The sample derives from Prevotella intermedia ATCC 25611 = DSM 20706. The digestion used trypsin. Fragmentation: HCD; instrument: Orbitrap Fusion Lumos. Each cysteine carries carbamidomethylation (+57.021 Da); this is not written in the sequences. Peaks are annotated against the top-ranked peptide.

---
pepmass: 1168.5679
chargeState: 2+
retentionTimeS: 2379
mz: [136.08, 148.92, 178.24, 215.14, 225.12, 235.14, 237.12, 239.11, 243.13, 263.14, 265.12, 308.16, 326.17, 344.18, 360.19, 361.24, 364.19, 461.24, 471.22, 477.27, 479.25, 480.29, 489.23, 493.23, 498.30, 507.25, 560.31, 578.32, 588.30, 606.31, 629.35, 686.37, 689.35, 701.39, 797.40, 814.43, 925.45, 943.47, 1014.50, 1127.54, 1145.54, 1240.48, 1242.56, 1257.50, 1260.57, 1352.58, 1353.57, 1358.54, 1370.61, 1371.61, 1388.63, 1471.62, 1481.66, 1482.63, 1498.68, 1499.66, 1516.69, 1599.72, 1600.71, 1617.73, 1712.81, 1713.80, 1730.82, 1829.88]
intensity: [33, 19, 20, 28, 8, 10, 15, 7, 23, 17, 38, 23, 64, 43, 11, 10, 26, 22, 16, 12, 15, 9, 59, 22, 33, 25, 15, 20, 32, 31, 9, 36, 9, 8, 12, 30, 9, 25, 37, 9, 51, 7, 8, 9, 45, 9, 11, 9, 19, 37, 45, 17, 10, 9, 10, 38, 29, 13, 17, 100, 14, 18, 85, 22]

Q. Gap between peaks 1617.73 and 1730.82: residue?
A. They sit 113.09 apart, and that matches leucine or isoleucine (L/I) (residue mass 113.08).

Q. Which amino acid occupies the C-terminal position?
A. K, lysine.

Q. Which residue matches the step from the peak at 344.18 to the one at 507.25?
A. The peaks are 163.07 apart, matching tyrosine (Y) with residue mass 163.06.

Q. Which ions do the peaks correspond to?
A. 361.24 (y3 +TIK) | 498.30 (y4 +H) | 629.35 (y5 +M) | 686.37 (y6 +G) | 814.43 (y7 +Q) | 943.47 (y8 +E) | 1014.50 (y9 +A) | 1145.54 (y10 +M) | 1260.57 (y11 +D) | 1388.63 (y12 +Q) | 1516.69 (y13 +Q) | 1617.73 (y14 +T) | 1730.82 (y15 +L) | 1829.88 (y16 +V) | 243.13 (b2 +EL) | 344.18 (b3 +T) | 507.25 (b4 +Y) | 606.31 (b5 +V) | 480.29 (y4-18) | 797.40 (y7-17) | 925.45 (y8-18) | 1127.54 (y10-18) | 1242.56 (y11-18) | 1371.61 (y12-17) | 1498.68 (y13-18) | 1499.66 (y13-17) | 1599.72 (y14-18) | 1600.71 (y14-17) | 1712.81 (y15-18) | 1713.80 (y15-17) | 225.12 (b2-18) | 326.17 (b3-18) | 489.23 (b4-18) | 588.30 (b5-18) | 701.39 (b6-18) | 215.14 (a2) | 479.25 (a4) | 578.32 (a5) | 235.14 (YV-28 internal) | 237.12 (TY-28 internal) | 239.11 (HT internal) | 263.14 (YV internal) | 265.12 (TY internal) | 364.19 (TYV internal) | 477.27 (LTYV internal) | 136.08 (Imm-Y)

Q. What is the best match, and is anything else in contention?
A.
#1 ELTYVLTQQDMAEQGMHTIK [near certain, 99%]

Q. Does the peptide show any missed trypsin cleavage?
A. The peptide contains none.

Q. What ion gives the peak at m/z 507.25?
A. The ion b4 accounts for m/z 507.25: the first 4 residues (ELTY), charge 1+.

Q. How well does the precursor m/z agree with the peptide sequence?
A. Calc. m/z 1168.5667, error +1.0 ppm.

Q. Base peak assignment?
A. m/z 1617.73 is labelled y14, which refers to the last 14 residues (TQQDMAEQGMHTIK), charge 1+.